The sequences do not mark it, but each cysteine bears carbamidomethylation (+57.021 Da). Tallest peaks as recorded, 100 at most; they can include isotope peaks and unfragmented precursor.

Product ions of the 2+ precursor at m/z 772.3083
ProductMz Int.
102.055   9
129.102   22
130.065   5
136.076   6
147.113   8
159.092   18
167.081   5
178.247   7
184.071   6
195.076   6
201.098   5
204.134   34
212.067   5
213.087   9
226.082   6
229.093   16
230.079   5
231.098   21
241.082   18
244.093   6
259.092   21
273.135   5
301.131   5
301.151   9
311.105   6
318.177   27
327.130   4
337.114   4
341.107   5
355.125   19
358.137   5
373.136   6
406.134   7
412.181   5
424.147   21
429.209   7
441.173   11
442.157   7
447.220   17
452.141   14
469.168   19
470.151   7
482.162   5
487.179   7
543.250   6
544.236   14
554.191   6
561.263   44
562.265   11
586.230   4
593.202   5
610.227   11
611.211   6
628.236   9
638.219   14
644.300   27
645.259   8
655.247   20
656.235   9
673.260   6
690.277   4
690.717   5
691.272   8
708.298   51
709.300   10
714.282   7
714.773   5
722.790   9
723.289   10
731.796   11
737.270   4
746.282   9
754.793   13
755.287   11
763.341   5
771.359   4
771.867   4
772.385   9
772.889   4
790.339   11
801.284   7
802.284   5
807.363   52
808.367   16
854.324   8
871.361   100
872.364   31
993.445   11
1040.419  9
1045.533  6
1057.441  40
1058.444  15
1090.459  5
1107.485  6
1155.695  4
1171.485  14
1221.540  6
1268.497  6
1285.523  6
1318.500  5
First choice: EENNWYM[Oxidation]NENGK
Match probability: 99%
Mods: oxidation on M7
Molecular formula: C64H90N18O25S
Matched intensity: 71%
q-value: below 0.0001
Peak assignments:
m/z 871.361: y7
m/z 807.363: y7-CH4SO
m/z 708.298: y6
m/z 561.263: y5
m/z 1057.441: y8
m/z 204.134: y2
m/z 872.364: y7 M+1
m/z 318.177: y3
m/z 644.300: y6-CH4SO
m/z 129.102: y1-H2O
m/z 231.098: a2
m/z 259.092: b2
m/z 655.247: b5-H2O
m/z 469.168: b4-H2O
m/z 355.125: b3-H2O
m/z 159.092: immonium W
m/z 241.082: b2-H2O
m/z 447.220: y4
m/z 229.093: int(NN)
m/z 808.367: y7-CH4SO M+1
m/z 1058.444: y8 M+1
m/z 544.236: y5-NH3
m/z 1171.485: y9
m/z 562.265: y5 M+1
m/z 993.445: y8-CH4SO
m/z 709.300: y6 M+1
m/z 102.055: a1
m/z 301.151: y3-NH3
m/z 656.235: b5-NH3
m/z 1040.419: y8-NH3
m/z 147.113: y1
m/z 691.272: y6-NH3
m/z 645.259: a5
m/z 429.209: y4-H2O
m/z 470.151: b4-NH3
m/z 487.179: b4
m/z 373.136: b3
m/z 554.191: int(YM[Oxidation]NE)
m/z 1268.497: y10-NH3
m/z 136.076: immonium Y
m/z 673.260: b5
m/z 1107.485: y9-CH4SO
m/z 311.105: int(YM[Oxidation])
m/z 543.250: y5-H2O
m/z 226.082: int(EN-H2O)
m/z 244.093: int(EN)
m/z 1285.523: y10
m/z 358.137: int(ENN)
m/z 201.098: int(NN-CO)
m/z 273.135: int(NW-CO)
m/z 301.131: int(NW)

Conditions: Organism of origin: Prevotella intermedia ATCC 25611 = DSM 20706. Experimental condition: strain: ATCC 25611. Cleaved with trypsin. The mass spectrometer used for acquisition was Orbitrap Fusion Lumos.